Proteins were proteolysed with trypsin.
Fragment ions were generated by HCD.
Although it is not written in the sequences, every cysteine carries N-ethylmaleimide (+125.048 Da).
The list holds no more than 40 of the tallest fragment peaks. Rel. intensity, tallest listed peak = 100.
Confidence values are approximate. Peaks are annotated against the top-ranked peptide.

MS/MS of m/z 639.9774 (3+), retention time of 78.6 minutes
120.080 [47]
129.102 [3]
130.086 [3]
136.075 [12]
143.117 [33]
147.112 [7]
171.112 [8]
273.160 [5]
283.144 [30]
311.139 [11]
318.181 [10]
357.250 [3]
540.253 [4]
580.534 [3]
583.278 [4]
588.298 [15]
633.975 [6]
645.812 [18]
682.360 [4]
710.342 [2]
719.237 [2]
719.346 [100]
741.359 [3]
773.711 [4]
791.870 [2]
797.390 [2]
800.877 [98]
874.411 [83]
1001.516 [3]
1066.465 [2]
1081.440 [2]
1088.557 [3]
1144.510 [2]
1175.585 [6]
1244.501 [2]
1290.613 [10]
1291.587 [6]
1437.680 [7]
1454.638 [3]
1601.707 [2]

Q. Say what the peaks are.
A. 147.112 (y1 +K) | 357.250 (y3 +PL) | 682.360 (y5 +PC) | 1001.516 (y7 +YR) | 1088.557 (y8 +S) | 1175.585 (y9 +S) | 588.298 (y9^2+) | 1290.613 (y10 +D) | 645.812 (y10^2+) | 1437.680 (y11 +F) | 719.346 (y11^2+) | 800.877 (y12^2+ +Y) | 874.411 (y13^2+ +F) | 583.278 (y13^3+) | 171.112 (b2 +GL) | 318.181 (b3 +F) | 129.102 (y1-H2O) | 130.086 (y1-NH3) | 710.342 (y11-H2O^2+) | 791.870 (y12-H2O^2+) | 143.117 (a2) | 633.975 (p-H2O^3+) | 283.144 (int. FY-CO) | 311.139 (int. FY) | 120.080 (Imm-F) | 136.075 (Imm-Y)

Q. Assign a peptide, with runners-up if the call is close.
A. GLFYFDSSYRPCPLK
Confidence: confident